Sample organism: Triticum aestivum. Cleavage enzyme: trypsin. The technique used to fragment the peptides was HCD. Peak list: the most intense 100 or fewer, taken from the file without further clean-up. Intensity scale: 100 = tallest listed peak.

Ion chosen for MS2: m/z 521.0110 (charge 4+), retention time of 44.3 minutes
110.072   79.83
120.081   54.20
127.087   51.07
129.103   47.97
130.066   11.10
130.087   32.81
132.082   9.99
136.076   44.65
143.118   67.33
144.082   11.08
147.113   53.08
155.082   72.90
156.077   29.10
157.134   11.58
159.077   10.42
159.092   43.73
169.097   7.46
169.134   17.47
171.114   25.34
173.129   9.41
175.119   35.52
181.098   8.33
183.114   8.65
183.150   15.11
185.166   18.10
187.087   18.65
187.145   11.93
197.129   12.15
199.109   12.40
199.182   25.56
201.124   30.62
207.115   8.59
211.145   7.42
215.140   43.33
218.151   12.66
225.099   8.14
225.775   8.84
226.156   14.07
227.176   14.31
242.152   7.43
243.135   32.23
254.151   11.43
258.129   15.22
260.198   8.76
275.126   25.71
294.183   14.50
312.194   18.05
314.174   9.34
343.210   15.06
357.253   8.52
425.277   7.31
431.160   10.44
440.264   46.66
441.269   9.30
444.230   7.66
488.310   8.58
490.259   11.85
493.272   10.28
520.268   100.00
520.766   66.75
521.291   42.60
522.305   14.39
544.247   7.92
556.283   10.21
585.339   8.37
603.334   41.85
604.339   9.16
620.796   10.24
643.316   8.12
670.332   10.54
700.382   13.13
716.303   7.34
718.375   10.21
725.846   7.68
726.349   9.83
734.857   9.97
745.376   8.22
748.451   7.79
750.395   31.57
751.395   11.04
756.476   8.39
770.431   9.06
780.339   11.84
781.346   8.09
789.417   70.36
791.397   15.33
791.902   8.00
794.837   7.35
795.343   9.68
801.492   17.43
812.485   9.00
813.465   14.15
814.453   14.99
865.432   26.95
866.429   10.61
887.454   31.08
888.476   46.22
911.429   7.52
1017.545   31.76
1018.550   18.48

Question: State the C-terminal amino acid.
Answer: Arginine [R].

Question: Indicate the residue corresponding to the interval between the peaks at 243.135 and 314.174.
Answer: Observed difference: 71.039. Matching residue: alanine (A). Residue mass: 71.037.

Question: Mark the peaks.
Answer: H immonium = 110.072, F immonium = 120.081, y4 = 440.264, Y immonium = 136.076, W immonium = 159.092, a2 = 215.140, y1 = 175.119, b2 = 243.135, y6 = 750.395, y7 = 887.454, y13++ = 791.397, y3 = 343.210, y6 13C = 751.395, y11++ = 670.332, y10++ = 620.796, y9++ = 556.283, y12++ = 734.857, y12-NH3++ = 726.349, b3 = 314.174, y4 13C = 441.269, y13++ 13C = 791.902, y12-H2O++ = 725.846, y7++ = 444.230

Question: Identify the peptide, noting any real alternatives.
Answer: LEAWLEVESHHFYPPAR (confidence 99%)

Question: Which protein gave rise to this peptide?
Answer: glutathione transferase (CFC21_043828, A0A9R1JWY0), residues 107 to 123; it is shared, with other genes numbering 3.

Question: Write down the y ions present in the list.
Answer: y1, y3, y4, y6, y7, y9, y10, y11, y12 and y13.

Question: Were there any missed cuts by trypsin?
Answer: None present.